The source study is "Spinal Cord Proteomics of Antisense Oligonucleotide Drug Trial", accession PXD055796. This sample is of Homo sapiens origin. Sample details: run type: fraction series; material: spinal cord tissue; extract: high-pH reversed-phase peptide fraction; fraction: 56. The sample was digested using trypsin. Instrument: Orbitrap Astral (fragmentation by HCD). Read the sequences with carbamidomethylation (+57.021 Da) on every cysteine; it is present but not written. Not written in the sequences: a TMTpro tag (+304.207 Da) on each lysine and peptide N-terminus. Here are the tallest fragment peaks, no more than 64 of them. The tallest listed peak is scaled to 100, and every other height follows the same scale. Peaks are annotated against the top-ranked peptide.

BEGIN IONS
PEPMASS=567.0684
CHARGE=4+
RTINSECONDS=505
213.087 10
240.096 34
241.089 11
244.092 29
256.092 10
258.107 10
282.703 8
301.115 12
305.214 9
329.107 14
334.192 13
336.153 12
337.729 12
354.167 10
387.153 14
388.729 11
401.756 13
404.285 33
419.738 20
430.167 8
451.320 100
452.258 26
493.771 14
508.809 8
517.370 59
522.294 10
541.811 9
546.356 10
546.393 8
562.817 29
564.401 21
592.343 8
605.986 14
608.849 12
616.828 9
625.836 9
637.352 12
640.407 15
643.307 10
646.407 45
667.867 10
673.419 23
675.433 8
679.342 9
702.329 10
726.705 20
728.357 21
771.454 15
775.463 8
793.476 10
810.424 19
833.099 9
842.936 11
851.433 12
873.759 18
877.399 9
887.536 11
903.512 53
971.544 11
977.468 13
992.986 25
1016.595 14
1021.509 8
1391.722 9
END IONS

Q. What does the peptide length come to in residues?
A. The peptide has 14 residues.

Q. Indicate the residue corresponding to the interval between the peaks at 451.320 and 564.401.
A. The peaks are 113.081 apart, matching leucine or isoleucine (L/I) with residue mass 113.084.

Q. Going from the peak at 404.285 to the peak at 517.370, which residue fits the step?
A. Here the gap is 113.085, a match for leucine or isoleucine (L/I) with its residue mass of 113.084.

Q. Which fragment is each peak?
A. 451.320 y(1)+, 564.401 y(2)+, 282.703 y(2)++, 810.424 y(11)++, 404.285 b(1)+, 517.370 b(2)+, 646.407 b(3)+, 775.463 b(4)+, 903.512 b(5)+, 1016.595 b(6)+, 546.393 y(2)-H2O+, 675.433 y(3)-NH3+, 616.828 y(8)-NH3++, 562.817 prec-NH3++++, 301.115 int(NEG), 387.153 int(EEQ), 305.214 intact tag

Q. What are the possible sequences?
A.
- VLEEQINEGEQQLK [99%]

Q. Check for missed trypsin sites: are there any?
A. Zero.